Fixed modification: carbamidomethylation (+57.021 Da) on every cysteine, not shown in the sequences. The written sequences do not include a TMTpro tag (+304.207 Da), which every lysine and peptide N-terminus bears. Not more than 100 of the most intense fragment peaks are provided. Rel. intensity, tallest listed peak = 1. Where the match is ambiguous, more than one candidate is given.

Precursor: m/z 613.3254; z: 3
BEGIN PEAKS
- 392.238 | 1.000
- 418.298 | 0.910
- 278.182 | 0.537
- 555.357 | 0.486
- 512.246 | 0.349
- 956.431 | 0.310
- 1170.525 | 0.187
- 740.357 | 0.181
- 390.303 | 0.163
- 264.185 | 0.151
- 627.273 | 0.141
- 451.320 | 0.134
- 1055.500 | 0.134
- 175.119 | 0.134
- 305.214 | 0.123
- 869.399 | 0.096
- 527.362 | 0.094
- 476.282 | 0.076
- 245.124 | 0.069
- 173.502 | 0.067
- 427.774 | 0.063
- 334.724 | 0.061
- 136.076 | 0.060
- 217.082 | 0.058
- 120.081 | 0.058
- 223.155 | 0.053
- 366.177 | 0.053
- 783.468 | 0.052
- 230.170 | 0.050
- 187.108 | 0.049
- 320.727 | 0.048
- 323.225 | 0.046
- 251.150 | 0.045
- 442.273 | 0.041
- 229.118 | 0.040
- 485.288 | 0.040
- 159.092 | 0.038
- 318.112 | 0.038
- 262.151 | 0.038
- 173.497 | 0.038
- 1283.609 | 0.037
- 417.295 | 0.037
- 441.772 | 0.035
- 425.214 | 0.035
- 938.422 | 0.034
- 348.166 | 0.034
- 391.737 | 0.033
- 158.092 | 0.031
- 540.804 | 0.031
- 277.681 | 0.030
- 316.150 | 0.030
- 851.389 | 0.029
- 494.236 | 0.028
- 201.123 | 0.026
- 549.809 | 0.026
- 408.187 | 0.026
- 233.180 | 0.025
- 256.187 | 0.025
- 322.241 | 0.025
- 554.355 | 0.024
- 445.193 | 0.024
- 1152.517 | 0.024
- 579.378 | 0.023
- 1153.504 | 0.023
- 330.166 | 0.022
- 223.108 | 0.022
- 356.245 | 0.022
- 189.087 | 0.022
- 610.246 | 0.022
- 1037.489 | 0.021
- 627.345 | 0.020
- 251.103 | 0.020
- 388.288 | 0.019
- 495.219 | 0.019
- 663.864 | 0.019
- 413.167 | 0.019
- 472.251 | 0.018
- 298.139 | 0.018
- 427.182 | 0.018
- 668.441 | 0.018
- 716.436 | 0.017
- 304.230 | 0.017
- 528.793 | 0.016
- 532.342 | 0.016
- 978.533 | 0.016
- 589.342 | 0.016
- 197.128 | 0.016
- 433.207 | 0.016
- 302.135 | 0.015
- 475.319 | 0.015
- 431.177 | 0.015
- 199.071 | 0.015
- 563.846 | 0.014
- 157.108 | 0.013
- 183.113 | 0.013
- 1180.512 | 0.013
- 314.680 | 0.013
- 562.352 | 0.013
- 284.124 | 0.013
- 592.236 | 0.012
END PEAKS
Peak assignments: 175.12 y1 +R, 262.15 y2 +S, 425.21 y3 +Y, 512.25 y4 +S, 627.27 y5 +D, 740.36 y6 +L, 869.40 y7 +E, 956.43 y8 +S, 1055.50 y9 +V, 1170.53 y10 +D, 1283.61 y11 +I, 418.30 b1 +I, 555.36 b2 +H, 278.18 b2++, 668.44 b3 +I, 334.72 b3++, 783.47 b4 +D, 392.24 b4++, 441.77 b5++ +V, 485.29 b6++ +S, 549.81 b7++ +E, 663.86 b9++ +LD, 157.11 y1-H2O, 158.09 y1-NH3, 245.12 y2-NH3, 408.19 y3-NH3, 494.24 y4-H2O, 495.22 y4-NH3, 610.25 y5-NH3, 851.39 y7-H2O, 938.42 y8-H2O, 1037.49 y9-H2O, 1152.52 y10-H2O, 1153.50 y10-NH3, 476.28 b6-H2O++, 540.80 b7-H2O++, 390.30 a1, 527.36 a2, 187.11 VS internal, 189.09 SE-CO internal, 199.07 SE-H2O internal, 201.12 ID-CO internal, 217.08 SE internal, 223.11 SY-CO internal, 223.16 HI-CO internal, 229.12 ID internal, 251.10 SY internal, 251.15 HI internal, 284.12 DVS-H2O internal, 298.14 VSE-H2O internal, 302.14 DVS internal, 316.15 VSE internal, 330.17 SEL internal, 366.18 HID internal, 431.18 DVSE internal, 445.19 SELD internal, 136.08 imm. Y, 305.21 intact tag
Possible identities:
#1 IHIDVSELDSYSR, probability 99%
Modified residues: only the fixed ones | Calculated monoisotopic mass: 1836.9542 Da | Error: +0.1 ppm | Explained intensity: 82% | From protein: Gamma-aminobutyric acid receptor subunit gamma-3 (Gabrg3, P28473) | Position in protein: 434-446 | Precursor neutral mass: 1836.954 Da | Stretches of unproven order: none

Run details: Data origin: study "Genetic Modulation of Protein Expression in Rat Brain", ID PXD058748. The sample was taken from Rattus norvegicus. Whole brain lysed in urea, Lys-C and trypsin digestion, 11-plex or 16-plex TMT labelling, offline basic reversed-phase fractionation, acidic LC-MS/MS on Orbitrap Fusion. The sample: material: whole brain. The proteins were cleaved with trypsin. The peptide ions were fragmented by HCD; the mass spectrometer was Orbitrap Fusion.